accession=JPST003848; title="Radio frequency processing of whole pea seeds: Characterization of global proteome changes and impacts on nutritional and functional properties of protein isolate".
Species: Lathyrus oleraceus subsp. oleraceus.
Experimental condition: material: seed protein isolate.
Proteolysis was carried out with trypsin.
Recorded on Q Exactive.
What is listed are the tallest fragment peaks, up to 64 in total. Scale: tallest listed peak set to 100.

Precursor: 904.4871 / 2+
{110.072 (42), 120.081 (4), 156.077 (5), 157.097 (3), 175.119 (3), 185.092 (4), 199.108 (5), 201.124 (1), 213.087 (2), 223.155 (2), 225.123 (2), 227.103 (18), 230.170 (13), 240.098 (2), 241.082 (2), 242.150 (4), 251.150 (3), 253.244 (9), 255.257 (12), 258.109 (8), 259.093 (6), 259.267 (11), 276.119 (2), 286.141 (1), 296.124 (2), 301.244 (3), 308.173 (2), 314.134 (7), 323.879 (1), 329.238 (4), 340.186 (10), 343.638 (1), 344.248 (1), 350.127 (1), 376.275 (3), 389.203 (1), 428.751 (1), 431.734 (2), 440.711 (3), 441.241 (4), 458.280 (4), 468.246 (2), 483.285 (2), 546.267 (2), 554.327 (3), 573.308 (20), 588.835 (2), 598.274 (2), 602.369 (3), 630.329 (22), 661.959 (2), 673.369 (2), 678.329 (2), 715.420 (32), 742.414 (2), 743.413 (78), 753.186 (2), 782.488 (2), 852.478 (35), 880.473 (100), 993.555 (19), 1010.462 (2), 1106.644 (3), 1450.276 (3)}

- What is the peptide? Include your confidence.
  [TMT6plex]-VEDGLHIISPELQE
How sure: 99%
Close rivals: n/a

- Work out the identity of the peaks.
  - 880.473: b6
- 743.413: b5
- 110.072: immonium H
- 852.478: a6
- 715.420: a5
- 630.329: b4
- 573.308: b3
- 993.555: b7
- 227.103: int(PE)
- 230.170: whole tag
- 340.186: int(PEL)
- 258.109: y2-H2O
- 314.134: int(SPE)
- 259.093: y2-NH3
- 199.108: int(PE-CO)
- 242.150: int(LQ)
- 185.092: int(SP)
- 329.238: b1
- 458.280: b2
- 251.150: int(LH)
- 157.097: int(SP-CO)
- 1106.644: b8
- 301.244: a1
- 223.155: int(LH-CO)
- 308.173: int(GLH)
- 296.124: int(SPE-H2O)
- 598.274: y5-NH3
- 276.119: y2
- 468.246: int(PELQ)
- 389.203: y3
- 286.141: int(DGL)
- 201.124: int(IS)

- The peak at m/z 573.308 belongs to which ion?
  At m/z 573.308: b3, corresponding to the first 3 residues (VED), charge 1+.

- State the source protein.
  Legumin B (LEGB, P14594, Pisum sativum), residues 40 to 53 (other genes whose proteins hold it: 3).